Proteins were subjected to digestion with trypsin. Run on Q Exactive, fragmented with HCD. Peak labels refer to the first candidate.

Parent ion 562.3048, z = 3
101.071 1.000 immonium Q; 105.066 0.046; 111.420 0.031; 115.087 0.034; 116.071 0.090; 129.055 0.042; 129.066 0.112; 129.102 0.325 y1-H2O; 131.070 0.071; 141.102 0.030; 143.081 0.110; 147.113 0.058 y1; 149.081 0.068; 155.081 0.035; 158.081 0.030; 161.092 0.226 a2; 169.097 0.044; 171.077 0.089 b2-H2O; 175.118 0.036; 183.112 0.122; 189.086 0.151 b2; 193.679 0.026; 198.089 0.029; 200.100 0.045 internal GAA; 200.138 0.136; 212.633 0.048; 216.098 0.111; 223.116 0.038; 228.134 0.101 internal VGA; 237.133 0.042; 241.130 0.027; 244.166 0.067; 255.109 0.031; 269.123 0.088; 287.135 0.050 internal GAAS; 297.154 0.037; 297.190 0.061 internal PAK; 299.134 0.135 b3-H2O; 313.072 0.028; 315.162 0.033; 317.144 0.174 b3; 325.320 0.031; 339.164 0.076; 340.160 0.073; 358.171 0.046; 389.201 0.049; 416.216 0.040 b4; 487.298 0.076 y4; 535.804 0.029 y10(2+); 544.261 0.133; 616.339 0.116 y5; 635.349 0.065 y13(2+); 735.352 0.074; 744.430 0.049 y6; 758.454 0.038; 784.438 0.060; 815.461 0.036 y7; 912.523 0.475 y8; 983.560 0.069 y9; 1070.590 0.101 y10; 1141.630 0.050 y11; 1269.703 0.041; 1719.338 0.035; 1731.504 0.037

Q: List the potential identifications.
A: TSQVGAASAPAKESPRK (0.99)